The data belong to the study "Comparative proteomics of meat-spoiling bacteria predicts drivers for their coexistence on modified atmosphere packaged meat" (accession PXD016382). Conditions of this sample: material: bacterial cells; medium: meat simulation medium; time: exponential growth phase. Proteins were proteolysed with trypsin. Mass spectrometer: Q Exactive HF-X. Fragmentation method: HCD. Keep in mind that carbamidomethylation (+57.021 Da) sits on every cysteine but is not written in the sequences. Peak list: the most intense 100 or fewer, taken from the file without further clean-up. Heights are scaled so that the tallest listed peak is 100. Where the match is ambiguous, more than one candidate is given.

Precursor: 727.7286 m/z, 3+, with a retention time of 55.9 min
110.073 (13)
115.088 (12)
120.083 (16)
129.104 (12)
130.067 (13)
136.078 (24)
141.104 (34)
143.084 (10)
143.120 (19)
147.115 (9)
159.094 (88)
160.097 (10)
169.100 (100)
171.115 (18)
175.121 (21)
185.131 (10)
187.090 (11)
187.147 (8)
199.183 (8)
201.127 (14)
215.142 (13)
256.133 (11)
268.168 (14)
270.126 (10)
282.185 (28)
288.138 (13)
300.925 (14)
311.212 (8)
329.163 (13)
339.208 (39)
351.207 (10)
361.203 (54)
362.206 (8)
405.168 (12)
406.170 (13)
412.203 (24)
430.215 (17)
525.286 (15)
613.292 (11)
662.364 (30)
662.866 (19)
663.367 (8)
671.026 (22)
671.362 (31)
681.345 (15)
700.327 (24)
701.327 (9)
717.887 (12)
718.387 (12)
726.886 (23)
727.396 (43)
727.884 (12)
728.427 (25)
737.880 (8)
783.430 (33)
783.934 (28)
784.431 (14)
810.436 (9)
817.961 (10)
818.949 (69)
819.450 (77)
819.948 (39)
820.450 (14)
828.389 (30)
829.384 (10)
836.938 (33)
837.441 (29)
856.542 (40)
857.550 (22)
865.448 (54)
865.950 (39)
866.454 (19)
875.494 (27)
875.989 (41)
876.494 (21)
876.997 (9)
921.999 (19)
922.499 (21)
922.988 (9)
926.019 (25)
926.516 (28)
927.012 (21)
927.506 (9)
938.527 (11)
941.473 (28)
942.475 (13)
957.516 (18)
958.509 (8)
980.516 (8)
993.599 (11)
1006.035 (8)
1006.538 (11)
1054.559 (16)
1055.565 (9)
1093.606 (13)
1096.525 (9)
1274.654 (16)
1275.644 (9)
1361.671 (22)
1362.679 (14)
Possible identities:
1. VAPAIGPTLSGYIIQSHDWR, probability 0.99
Calculated monoisotopic mass: 2180.1378 Da
Error: +12.0 ppm
Explained intensity: 42%
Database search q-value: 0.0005
From protein: MFS transporter (BTBSAS_140047, A0A1D2LPV2)
Protein positions: 148-167
Taxon: Brochothrix thermosphacta
Precursor neutral mass: 2180.164 Da
Residues whose order the peaks leave open: V1-A2, P7-T8, G11-Y12, H17-D18
Peak annotations: 175.121 y1 +R, 361.203 y2 +W, 613.292 y4 +HD, 700.327 y5 +S, 828.389 y6 +Q, 941.473 y7 +I, 1054.559 y8 +I, 1274.654 y10 +GY, 1361.671 y11 +S, 681.345 y11^2+, 737.880 y12^2+ +L, 836.938 y14^2+ +PT, 865.448 y15^2+ +G, 921.999 y16^2+ +I, 957.516 y17^2+ +A, 1006.035 y18^2+ +P, 671.026 y18^3+, 171.115 b2 +VA, 268.168 b3 +P, 339.208 b4 +A, 143.120 a2, 311.212 a4, 256.133 internal GPT, 282.185 internal PAI, 110.073 imm(H), 136.078 imm(Y), 159.094 imm(W), 160.097 imm(W) iso1, 362.206 y2 iso1, 671.362 y18^3+ iso1, 701.327 y5 iso1, 837.441 y14^2+ iso1, 865.950 y15^2+ iso1, 866.454 y15^2+ iso2, 922.499 y16^2+ iso1, 942.475 y7 iso1, 1006.538 y18^2+ iso1, 1055.565 y8 iso1, 1362.679 y11 iso1